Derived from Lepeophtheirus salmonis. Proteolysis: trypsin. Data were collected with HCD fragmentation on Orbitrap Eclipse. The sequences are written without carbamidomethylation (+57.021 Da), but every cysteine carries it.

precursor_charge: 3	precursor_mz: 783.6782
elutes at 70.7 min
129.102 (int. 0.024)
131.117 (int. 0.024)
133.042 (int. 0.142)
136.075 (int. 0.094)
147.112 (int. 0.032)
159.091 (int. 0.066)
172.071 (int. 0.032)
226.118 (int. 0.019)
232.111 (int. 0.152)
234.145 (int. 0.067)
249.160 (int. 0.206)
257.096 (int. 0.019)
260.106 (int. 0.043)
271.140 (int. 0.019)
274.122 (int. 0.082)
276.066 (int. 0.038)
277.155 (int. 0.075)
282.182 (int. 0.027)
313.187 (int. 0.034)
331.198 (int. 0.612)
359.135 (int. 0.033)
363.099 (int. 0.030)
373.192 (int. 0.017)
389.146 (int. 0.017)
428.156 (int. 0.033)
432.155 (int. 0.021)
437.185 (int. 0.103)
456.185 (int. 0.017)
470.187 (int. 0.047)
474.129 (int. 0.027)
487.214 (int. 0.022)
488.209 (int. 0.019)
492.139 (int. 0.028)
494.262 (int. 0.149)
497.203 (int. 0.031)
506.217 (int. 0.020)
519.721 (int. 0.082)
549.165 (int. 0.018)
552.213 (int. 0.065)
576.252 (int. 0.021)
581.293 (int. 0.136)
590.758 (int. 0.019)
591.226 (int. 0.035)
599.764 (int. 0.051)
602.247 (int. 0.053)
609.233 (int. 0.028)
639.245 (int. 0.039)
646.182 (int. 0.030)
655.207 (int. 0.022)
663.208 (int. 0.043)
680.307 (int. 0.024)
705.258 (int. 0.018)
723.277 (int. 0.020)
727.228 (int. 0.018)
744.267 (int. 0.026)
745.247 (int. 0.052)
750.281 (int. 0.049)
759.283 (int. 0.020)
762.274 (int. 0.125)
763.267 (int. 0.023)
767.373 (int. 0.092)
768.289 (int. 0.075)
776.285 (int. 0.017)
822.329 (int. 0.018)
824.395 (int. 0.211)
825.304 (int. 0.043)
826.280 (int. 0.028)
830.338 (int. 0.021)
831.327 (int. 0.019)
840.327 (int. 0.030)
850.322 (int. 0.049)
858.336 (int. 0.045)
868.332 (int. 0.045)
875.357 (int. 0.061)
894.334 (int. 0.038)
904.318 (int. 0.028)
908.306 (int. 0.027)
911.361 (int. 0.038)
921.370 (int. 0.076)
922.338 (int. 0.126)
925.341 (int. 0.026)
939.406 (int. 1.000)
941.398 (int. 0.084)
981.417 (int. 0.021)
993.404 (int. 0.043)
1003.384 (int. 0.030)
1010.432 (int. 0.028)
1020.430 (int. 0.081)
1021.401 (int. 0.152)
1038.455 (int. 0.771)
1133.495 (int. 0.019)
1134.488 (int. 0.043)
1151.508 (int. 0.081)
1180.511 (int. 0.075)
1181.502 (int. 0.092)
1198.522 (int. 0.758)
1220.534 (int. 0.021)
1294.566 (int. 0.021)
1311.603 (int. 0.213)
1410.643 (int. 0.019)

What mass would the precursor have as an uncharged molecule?
2348.013 Da. Working: subtract the proton mass 1.00728 from the m/z, then multiply by 3.

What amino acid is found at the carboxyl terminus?
The residue is lysine (K).

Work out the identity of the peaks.
y1 (147.112), y2 (234.145), y3 (331.198), y4 (494.262), y5 (581.293), y6 (767.373), y7 (824.395), y10 (1198.522), y10(2+) (599.764), y11 (1311.603), b2 (277.155), b3 (437.185), b4 (552.213), b5 (639.245), b6 (768.289), b7 (825.304), b10 (1151.508), y1-18 (129.102), y3-18 (313.187), y10-18 (1180.511), y10-17 (1181.502), y10-18(2+) (590.758), b6-18 (750.281), b9-17 (1021.401), b10-18 (1133.495), b10-17 (1134.488), a2 (249.160), GN internal (172.071), CV-28 internal (232.111), CV internal (260.106), GNV internal (271.140), IC internal (274.122), CD internal (276.066), DGW internal (359.135), CDS internal (363.099), VIC internal (373.192), ICD internal (389.146), CVDG internal (432.155), CDSE internal (492.139), imm C(cam) (133.042), imm Y (136.075), imm W (159.091)

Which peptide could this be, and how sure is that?
YICDSEGNVICVDGWSYPSK [confident]

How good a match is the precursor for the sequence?
By calculation the m/z is 783.6769, which means an error of +1.6 ppm.